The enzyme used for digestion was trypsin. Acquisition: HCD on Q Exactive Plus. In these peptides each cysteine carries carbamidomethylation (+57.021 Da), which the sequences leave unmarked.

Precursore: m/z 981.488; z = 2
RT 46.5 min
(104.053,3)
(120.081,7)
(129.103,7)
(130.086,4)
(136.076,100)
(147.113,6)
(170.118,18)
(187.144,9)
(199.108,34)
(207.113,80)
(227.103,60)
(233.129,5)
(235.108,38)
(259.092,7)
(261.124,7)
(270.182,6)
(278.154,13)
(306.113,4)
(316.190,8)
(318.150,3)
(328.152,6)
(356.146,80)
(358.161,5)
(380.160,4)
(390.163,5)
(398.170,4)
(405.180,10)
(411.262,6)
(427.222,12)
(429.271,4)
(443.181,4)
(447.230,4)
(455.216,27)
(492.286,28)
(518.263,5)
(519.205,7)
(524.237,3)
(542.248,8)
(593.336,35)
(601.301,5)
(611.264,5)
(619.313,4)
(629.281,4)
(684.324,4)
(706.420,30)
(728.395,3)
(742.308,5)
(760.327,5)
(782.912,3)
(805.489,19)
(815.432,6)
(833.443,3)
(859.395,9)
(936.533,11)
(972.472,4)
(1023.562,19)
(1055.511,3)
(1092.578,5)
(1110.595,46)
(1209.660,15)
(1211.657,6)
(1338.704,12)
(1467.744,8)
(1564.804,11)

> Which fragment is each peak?
147.113 y1; 278.154 y2; 492.286 y3; 593.336 y4; 706.420 y5; 805.489 y6; 936.533 y7; 1023.562 y8; 1110.595 y9; 1209.660 y10; 1338.704 y11; 1467.744 y12; 1564.804 y13; 782.912 y13^2; 235.108 b2; 398.170 b3; 129.103 y1-18; 130.086 y1-17; 261.124 y2-17; 1092.578 y9-18; 380.160 b3-18; 207.113 a2; 199.108 internal PE-28; 227.103 internal PE; 259.092 internal EE; 306.113 internal SSM; 316.190 internal TK[hydroxyisobutyryl]; 318.150 internal SMV; 356.146 internal PEE; 358.161 internal EEV; 405.180 internal VSSM; 411.262 internal LTK[hydroxyisobutyryl]-18; 429.271 internal LTK[hydroxyisobutyryl]; 447.230 internal TK[hydroxyisobutyryl]M; 455.216 internal PEEV; 542.248 internal PEEVS; 629.281 internal PEEVSS; 104.053 Imm-M; 120.081 Imm-F; 136.076 Imm-Y

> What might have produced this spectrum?
SFYPEEVSSMVLTK[hydroxyisobutyryl]MK (confidence 90%)

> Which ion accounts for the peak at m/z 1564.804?
Identity of m/z 1564.804: y13 - the last 13 residues (PEEVSSMVLTKMK), charge 1+.

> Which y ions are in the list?
y1, y2, y3, y4, y5, y6, y7, y8, y9, y10, y11, y12 and y13.

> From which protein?
Heat shock cognate 71 kDa protein (Hspa8, P63017), residues 113 to 128.

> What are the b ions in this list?
b2 and b3.